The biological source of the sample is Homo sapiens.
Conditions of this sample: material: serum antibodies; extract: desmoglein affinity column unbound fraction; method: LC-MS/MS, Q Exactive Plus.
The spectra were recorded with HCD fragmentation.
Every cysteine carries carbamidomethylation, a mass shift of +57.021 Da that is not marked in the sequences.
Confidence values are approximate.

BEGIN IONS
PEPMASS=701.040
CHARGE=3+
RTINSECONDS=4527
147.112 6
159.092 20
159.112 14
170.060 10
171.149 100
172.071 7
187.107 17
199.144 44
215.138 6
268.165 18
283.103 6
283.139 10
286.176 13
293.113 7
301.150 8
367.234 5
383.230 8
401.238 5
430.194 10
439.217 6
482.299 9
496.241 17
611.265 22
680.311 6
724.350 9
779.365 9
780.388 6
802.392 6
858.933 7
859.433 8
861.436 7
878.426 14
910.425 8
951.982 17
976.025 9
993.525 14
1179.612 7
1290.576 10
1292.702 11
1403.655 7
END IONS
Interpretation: VVSVLTVLHQDWLN(deam)GKEY [99%]
Mods: deamidation on N14; Chemical formula: C97H149N23O29; Calculated monoisotopic mass: 2100.0892 Da; Matched intensity: 73%; Backbone bonds with an ion: 11 of 17; Order not fixed by the main ion series: T6-V7, H9-D11, K16-Y18
Peak assignments: 439.217 (y3), 496.241 (y4), 611.265 (y5), 724.350 (y6), 910.425 (y7), 1290.576 (y10), 1403.655 (y11), 802.392 (y13(2+)), 858.933 (y14(2+)), 951.982 (y16(2+)), 199.144 (b2), 286.176 (b3), 293.113 (y2-18), 268.165 (b3-18), 367.234 (b4-18), 171.149 (a2), 159.112 (VS-28 internal), 187.107 (VS internal), 215.138 (LT internal), 301.150 (N(deam)GK internal), 401.238 (SVLT internal), 430.194 (N(deam)GKE internal), 159.092 (W immonium), 859.433 (y14(2+) M+1)